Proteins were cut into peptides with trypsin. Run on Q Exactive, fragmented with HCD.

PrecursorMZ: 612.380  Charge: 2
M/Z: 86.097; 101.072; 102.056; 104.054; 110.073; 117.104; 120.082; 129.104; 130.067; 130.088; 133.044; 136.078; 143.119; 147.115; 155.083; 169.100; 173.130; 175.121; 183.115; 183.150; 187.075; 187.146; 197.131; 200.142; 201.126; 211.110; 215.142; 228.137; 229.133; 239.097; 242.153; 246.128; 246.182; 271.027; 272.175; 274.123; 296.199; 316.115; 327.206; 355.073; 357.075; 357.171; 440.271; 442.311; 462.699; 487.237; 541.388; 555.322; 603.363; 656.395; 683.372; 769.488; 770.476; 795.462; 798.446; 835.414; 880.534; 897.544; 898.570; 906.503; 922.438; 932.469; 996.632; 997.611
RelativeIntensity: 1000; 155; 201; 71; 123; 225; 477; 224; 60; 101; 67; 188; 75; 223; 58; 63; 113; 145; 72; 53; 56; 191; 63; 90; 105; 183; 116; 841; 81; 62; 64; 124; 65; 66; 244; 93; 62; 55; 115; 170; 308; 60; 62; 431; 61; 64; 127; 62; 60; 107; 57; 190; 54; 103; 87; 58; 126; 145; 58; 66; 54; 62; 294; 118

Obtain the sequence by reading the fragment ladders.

The precursor m/z of 612.380 at charge 2+ translates to a neutral mass of 1222.745 Da.

With water plus a proton (19.018) as the starting point, the y ladder from the C-terminus reads:
y1 147.115: +128.097 = K
y2 246.182: +99.067 = V
y4 442.311: +196.129 = a mass that would fit P + V
y6 656.395: +214.084 = a mass that would fit D + V
y7 769.488: +113.093 = L/I
y8 897.544: +128.056 = Q
y9 996.632: +99.088 = V
MH+ minus the last y ion: 227.12 = a mass that would fit A + R, or L/I + N, or Q + V

b ladder from the N-terminus, baseline proton = 1.007:
b2 228.137: +227.130 = a mass that would fit A + R, or L/I + N, or Q + V
b3 327.206: +99.069 = V
b? 683.372: +356.166 = an unread stretch

The complement of y 656.395 lies 115.01 from b 683.372: D
The complement of y 442.311 lies 99.08 from b 683.372: V

Partial sequence: {227.130}VQLDV{196.129}VK. Read L as L or I.

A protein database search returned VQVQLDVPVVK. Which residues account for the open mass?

227.130: VQ, 227.127 by calculation
196.129: PV, 196.121 by calculation
Whole peptide: calculated 1222.729 Da, measured 1222.745.

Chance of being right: 99%
Fragment ions: 147.115 (y1), 246.182 (y2), 442.311 (y4), 656.395 (y6), 769.488 (y7), 897.544 (y8), 996.632 (y9), 228.137 (b2), 327.206 (b3), 683.372 (b6), 129.104 (y1-H2O), 130.088 (y1-NH3), 880.534 (y8-NH3), 440.271 (y8-H2O++), 211.110 (b2-NH3), 200.142 (a2), 603.363 (p-H2O++), 296.199 (internal-VPV), 86.097 (immonium L/I), 101.072 (immonium Q)